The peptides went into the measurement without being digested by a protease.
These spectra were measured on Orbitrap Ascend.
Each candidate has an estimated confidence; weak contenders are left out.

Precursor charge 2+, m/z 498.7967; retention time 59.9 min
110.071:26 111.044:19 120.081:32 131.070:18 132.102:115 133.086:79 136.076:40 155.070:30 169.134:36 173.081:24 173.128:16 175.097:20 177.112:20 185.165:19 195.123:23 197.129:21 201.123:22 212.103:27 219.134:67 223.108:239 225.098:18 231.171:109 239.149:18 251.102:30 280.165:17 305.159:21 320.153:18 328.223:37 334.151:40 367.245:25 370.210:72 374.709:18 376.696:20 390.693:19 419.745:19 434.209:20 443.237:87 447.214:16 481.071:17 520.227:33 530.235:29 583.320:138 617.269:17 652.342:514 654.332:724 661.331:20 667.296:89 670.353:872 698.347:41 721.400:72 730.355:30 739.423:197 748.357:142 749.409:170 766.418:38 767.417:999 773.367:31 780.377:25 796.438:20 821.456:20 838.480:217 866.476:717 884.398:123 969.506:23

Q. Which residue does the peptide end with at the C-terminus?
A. The residue is leucine or isoleucine (L/I).

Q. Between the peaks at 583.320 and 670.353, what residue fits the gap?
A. The spacing of 87.033 matches serine (S), whose residue mass is 87.032.

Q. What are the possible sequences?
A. RPITDSPVL-(amid)
Reliability: 99%
Lower-ranked matches: n/a

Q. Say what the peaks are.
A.
b3+: 367.245
b5+: 583.320
b6+: 670.353
b8+: 866.476
b6-H2O+: 652.342
a8+: 838.480
int(PV-CO): 169.134
int(PV): 197.129

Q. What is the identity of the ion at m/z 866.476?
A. mz=866.476; ion=b8+; description=the first 8 residues (RPITDSPV), charge 1+

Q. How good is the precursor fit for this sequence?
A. By calculation the m/z is 498.7955, which means an error of +2.5 ppm.

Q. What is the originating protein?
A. Methionine adenosyltransferase 2 subunit beta (MAT2B, Q9NZL9), residues 277 to 285.